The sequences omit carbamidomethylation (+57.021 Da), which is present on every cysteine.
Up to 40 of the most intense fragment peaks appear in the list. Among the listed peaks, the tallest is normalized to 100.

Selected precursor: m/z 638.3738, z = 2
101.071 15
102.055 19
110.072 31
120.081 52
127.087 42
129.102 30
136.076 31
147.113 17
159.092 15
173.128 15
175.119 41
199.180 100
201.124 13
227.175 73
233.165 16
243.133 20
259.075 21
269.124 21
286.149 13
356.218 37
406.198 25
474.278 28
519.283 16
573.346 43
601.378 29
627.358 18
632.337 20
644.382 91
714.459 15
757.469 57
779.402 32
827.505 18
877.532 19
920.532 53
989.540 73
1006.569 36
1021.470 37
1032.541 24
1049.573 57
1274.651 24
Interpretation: ILEYLAVQK[+43.0058]R
How sure: high
Mods: carbamylation on K9; Molecular formula: C58H98N16O16; Calculated monoisotopic mass: 1274.7347 Da; Error: -1.3 ppm; Matched intensity: 56%; Backbone bonds with an ion: 7 of 9; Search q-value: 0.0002; Order not fixed by the main ion series: Q8-K9
Ions assigned: {"175.119": "y1", "474.278": "y3", "573.346": "y4", "644.382": "y5", "757.469": "y6", "920.532": "y7", "1049.573": "y8", "227.175": "b2", "356.218": "b3", "519.283": "b4", "627.358": "y5-NH3", "1032.541": "y8-NH3", "199.180": "a2", "243.133": "LE internal", "406.198": "LEY internal", "101.071": "imm(Q)", "102.055": "imm(E)", "136.076": "imm(Y)"}

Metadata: The specimen is from Pseudomonas aeruginosa BWHPSA046. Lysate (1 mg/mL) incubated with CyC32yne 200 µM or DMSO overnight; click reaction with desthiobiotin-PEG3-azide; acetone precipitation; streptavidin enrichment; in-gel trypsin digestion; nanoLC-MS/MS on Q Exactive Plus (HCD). Sample details: strain: PAO1; material: total cell lysate; extract: streptavidin enrichment of desthiobiotin-clicked proteins. Protease: trypsin. MS instrument: Q Exactive Plus. Processing: isotope clusters collapsed and converted to charge 1; other peaks left as measured.